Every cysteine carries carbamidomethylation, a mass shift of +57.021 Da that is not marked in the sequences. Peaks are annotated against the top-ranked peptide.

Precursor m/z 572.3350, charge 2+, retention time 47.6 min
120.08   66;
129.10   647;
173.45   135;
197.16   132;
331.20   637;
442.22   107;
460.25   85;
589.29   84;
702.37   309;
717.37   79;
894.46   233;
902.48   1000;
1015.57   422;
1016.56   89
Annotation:
331.20 y3
460.25 y4
589.29 y5
702.37 y6
902.48 y8
1015.57 y9
129.10 y1-H2O
442.22 y4-H2O
Ranked matches:
1) KISILEEPSK | 0.99
Modifications: none | Molecular formula: C51H90N12O17 | Intensity explained: 82% | Backbone bonds with an ion: 6 of 9 | Protein match: SPATS2-like protein (SPATS2L, Q9NUQ6) | Species: Homo sapiens | Order not shown by the fragments: S3-I4, P8-K10

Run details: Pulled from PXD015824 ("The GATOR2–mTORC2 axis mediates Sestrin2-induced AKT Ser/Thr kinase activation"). In terms of species, the sample is from Homo sapiens. Recorded for this sample: strain: HepG2; material: cell lysate; extract: anti-Flag pull-down; time: 24 h after adenovirus. The enzyme used for digestion was trypsin. Instrument used: Orbitrap Fusion. Fragmentation used: HCD.